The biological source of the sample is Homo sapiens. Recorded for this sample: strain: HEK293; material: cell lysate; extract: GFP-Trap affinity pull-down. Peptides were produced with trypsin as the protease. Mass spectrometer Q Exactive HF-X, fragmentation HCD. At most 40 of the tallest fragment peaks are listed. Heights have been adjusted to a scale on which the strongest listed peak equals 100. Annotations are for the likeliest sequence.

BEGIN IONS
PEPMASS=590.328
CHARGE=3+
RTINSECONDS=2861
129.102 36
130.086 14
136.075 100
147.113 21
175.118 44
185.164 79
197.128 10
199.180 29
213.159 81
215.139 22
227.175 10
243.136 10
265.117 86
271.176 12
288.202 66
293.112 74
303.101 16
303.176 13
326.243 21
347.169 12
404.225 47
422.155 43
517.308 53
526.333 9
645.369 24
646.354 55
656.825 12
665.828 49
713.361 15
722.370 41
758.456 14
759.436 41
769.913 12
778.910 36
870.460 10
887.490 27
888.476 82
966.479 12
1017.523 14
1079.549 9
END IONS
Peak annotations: none
Possible peptides: no confident match
Neutral mass: 1767.962 Da